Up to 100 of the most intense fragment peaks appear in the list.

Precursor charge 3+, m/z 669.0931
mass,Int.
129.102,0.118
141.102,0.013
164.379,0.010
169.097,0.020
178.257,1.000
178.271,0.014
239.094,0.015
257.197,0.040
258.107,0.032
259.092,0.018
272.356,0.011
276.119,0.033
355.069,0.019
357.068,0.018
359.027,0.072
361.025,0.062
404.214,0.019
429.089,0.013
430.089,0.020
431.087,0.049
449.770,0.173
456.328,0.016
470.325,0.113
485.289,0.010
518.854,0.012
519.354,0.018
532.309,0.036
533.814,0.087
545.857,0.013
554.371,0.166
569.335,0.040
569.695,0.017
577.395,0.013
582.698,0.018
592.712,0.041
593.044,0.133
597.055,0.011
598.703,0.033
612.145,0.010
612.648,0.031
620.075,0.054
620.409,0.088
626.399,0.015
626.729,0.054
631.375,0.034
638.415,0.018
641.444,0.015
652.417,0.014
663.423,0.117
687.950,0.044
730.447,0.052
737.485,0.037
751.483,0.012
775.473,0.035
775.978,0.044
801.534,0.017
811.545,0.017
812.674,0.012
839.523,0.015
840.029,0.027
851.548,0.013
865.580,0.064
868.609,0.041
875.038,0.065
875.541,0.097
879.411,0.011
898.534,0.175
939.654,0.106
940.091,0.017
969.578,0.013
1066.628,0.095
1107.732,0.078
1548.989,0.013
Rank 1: KKAKGKKVAPAPAVVKKQE
Estimated confidence: 99%
Elemental formula: C91H165N27O23
Theoretical neutral mass: 2004.2572 Da
Mass error: +0.2 ppm
Backbone bonds with an ion: 14 of 18
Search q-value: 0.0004
Neutral mass: 2004.257 Da
Peaks accounted for:
898.53 → y_8
449.77 → y_8++
554.37 → b_11++
129.10 → b_2++
663.42 → p-NH3+++
470.33 → b_9++
939.65 → b_9
875.54 → y_17++ iso1
1066.63 → y_10
533.81 → y_10++
1107.73 → b_11
875.04 → y_17++
865.58 → b_17++
730.45 → y_6
687.95 → b_14++
775.98 → y_15++ iso1
868.61 → b_8
569.34 → y_11++
257.20 → b_2
737.49 → b_15++
532.31 → y_4
775.47 → y_15++
631.38 → y_5
276.12 → y_2
258.11 → y_2-H2O
840.03 → y_16++ iso1
169.10 → AP internal
404.21 → y_3
259.09 → y_2-NH3
638.42 → b_13++
801.53 → b_16++
456.33 → b_4
626.40 → y_18+++
839.52 → y_16++
641.44 → b_6
141.10 → AP-CO internal
969.58 → y_9
545.86 → b_11-NH3++
518.85 → b_10++
485.29 → y_9++

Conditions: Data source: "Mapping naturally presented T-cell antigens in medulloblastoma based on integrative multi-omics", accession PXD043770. This sample is of Homo sapiens origin. Experimental condition: material: brain tumor tissue; clinical group: medulloblastoma; extract: HLA class II immunoprecipitation (Tü39 and L243). The samples were not digested with a protease. Fragmentation: HCD; instrument: Orbitrap Fusion Lumos.